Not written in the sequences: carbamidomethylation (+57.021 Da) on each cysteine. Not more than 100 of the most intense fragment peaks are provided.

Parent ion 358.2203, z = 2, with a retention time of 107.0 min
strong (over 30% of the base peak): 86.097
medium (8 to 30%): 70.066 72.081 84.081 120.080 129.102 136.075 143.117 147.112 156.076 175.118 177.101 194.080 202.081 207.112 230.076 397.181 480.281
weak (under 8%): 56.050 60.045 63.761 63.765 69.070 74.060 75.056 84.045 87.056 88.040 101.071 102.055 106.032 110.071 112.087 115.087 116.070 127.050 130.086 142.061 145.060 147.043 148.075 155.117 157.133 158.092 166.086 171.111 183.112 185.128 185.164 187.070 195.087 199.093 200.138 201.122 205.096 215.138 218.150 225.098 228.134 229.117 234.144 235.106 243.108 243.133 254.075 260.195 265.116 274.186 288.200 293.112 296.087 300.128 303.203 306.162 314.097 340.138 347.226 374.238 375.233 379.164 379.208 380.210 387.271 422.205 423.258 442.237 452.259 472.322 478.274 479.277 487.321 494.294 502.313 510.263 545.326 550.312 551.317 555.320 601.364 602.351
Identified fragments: 72.081 is imm V, 84.081 is imm K-17, 86.097 is imm L/I, 88.040 is imm D, 129.102 is y(1)-18, 130.086 is y(1)-17, 147.112 is y(1), 201.122 is a(2), 228.134 is internal-AGV, 229.117 is b(2), 303.203 is y(3), 374.238 is y(4), 487.321 is y(5), 551.317 is b(6)-18, 602.351 is y(6)
Suggested sequence: LDLAGVK
Match confidence: 0.98
Elemental formula: C32H58N8O10 | Mass error: -2.2 ppm | Matched intensity: 33% | Backbone bonds with an ion: 5 of 6 | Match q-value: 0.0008 | Precursor neutral mass: 714.426 Da | Stretches of unproven order: G5-V6

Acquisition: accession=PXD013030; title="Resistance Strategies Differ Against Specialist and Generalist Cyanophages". The sample: organism: Synechococcus; treatment: cyanophage infection. Peptides were produced with trypsin as the protease. Instrument: Q Exactive, HCD.